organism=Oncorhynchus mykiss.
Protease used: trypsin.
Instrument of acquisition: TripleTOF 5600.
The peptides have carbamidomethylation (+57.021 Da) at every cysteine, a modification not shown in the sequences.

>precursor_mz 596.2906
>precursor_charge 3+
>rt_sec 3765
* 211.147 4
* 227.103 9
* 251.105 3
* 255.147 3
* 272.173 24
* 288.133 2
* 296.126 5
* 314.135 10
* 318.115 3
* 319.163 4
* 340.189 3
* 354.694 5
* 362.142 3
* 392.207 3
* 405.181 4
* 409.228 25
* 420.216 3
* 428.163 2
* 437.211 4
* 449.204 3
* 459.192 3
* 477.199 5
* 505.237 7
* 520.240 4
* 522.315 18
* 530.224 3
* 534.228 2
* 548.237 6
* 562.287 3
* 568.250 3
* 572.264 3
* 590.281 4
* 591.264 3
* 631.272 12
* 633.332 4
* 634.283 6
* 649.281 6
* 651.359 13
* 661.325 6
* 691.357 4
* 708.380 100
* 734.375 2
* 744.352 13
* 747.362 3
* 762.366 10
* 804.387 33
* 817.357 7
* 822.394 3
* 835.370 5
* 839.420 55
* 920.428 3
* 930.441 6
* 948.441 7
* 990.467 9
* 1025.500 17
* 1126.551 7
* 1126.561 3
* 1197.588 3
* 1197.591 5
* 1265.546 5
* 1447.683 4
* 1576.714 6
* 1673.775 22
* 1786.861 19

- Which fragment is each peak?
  {"y2": 272.173, "y3": 409.228, "y4": 522.315, "y5": 651.359, "y6": 708.380, "y6(2+)": 354.694, "y7": 839.420, "y7(2+)": 420.216, "y8": 1025.500, "y9": 1126.551, "y10": 1197.588, "y12": 1447.683, "y13": 1576.714, "y14": 1673.775, "b2": 211.147, "b3": 340.189, "b5": 590.281, "b6": 661.325, "b7": 762.366, "b8": 948.441, "b11": 1265.546, "y2-NH3": 255.147, "y3-NH3": 392.207, "y6-NH3": 691.357, "y7-NH3": 822.394, "b5-H2O": 572.264, "b7-H2O": 744.352, "b8-H2O": 930.441, "a5": 562.287, "a7": 734.375, "prec": 1786.861, "internal PE": 227.103, "internal SY": 251.105, "internal TW": 288.133, "internal PES-H2O": 296.126, "internal PES": 314.135, "internal MGE": 318.115, "internal PESY": 477.199, "internal PESYA": 548.237, "internal PESYAT": 649.281}

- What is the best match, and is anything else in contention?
  * LPESYATWMGEIHPR (99%)

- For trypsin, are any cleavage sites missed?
  It has none.

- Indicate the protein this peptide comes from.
  Xaa-Pro dipeptidase (PEPD, A0A8C7WJE9), residues 109 to 123 (not unique: other genes encoding it, 1).

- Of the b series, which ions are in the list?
  b2, b3, b5, b6, b7, b8 and b11.

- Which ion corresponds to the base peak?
  mz=708.380; ion=y6; description=the last 6 residues (GEIHPR), charge 1+